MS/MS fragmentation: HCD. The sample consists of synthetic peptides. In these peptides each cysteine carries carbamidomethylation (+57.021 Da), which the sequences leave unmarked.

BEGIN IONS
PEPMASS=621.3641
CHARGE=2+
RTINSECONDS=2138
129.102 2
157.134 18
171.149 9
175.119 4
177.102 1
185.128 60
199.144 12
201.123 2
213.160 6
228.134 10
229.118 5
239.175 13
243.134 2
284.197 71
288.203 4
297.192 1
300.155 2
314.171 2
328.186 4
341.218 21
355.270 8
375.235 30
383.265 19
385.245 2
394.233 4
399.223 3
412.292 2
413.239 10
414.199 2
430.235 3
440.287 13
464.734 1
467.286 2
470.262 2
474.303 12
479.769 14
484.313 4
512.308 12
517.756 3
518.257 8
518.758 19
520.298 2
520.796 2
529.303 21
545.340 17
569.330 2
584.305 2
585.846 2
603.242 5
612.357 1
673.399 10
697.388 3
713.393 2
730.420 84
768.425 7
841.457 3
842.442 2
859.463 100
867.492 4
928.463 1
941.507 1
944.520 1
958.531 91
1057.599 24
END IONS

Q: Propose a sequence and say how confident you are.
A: ALVVEGQAVSLR
Confidence: very strong

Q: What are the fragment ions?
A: 859.463 = y8 | 958.531 = y9 | 730.420 = y7 | 284.197 = b3 | 185.128 = b2 | 375.235 = y3 | 1057.599 = y10 | 529.303 = y10²⁺ | 383.265 = b4 | 157.134 = a2 | 545.340 = y5 | 479.769 = y9²⁺ | 474.303 = y4 | 199.144 = internal VV | 512.308 = b5 | 673.399 = y6 | 171.149 = internal VV-CO | 355.270 = a4 | 768.425 = b8 | 213.160 = internal LV | 229.118 = internal VE | 867.492 = b9 | 175.119 = y1 | 328.186 = internal VVE | 288.203 = y2 | 484.313 = a5 | 430.235 = y8²⁺ | 841.457 = y8-H2O | 697.388 = b7 | 569.330 = b6 | 585.846 = y11²⁺ | 842.442 = y8-NH3 | 520.796 = y10-H2O²⁺ 13C | 713.393 = y7-NH3 | 520.298 = y10-H2O²⁺ | 414.199 = internal VEGQ | 201.123 = internal SL | 612.357 = p-H2O²⁺ | 941.507 = y9-NH3

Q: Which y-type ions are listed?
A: y1, y2, y3, y4, y5, y6, y7, y8, y9, y10 and y11.

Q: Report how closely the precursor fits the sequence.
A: Error -0.2 ppm vs. calculated m/z 621.3642.

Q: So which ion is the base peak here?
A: m/z: 859.463 | Ion: y8 | Description: the last 8 residues (EGQAVSLR), charge 1+

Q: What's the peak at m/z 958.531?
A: Assignment for m/z 958.531: y9, i.e. the last 9 residues (VEGQAVSLR), charge 1+.